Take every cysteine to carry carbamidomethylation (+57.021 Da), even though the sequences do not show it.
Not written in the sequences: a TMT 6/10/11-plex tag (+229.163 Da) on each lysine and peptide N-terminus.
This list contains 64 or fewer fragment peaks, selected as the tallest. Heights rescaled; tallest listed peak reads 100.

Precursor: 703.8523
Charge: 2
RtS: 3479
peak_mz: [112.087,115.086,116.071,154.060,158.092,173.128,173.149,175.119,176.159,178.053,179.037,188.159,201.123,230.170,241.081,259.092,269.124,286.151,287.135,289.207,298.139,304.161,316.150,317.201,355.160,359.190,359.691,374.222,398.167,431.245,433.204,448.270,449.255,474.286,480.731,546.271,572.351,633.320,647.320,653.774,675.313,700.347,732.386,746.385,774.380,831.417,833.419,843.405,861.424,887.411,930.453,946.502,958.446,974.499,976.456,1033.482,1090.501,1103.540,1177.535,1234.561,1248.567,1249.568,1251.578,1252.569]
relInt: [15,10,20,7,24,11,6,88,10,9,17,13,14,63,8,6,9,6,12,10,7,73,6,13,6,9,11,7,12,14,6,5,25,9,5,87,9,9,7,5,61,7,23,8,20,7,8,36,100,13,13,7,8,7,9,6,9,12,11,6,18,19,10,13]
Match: SGGN[+0.9840]EVSIEER
Match confidence: confident
Could also be: nothing close
PTMs: deamidation on N4
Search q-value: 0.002
Organism: Homo sapiens
Measured neutral mass: 1405.690 Da
Ions assigned: 175.119 (y1), 304.161 (y2), 433.204 (y3), 633.320 (y5), 732.386 (y6), 976.456 (y8), 1033.482 (y9), 1090.501 (y10), 317.201 (b1), 374.222 (b2), 431.245 (b3), 546.271 (b4), 675.313 (b5), 774.380 (b6), 974.499 (b8), 1103.540 (b9), 158.092 (y1-NH3), 286.151 (y2-H2O), 287.135 (y2-NH3), 958.446 (y8-H2O), 843.405 (b7-H2O), 289.207 (a1), 647.320 (a5), 746.385 (a6), 946.502 (a8), 173.128 (int. SI-CO), 201.123 (int. SI), 241.081 (int. EE-H2O), 259.092 (int. EE), 298.139 (int. EVS-H2O), 316.150 (int. EVS), 112.087 (Imm-R-NH3), 230.170 (whole tag)

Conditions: Species of origin: Homo sapiens. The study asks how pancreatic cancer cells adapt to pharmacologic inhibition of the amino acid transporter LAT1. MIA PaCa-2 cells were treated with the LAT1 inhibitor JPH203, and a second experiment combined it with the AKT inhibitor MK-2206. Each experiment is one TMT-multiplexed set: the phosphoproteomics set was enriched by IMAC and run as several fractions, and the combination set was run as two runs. Sample conditions: strain: MIA PaCa-2; material: cells. Proteins were cut into peptides with trypsin. Recorded on Q Exactive.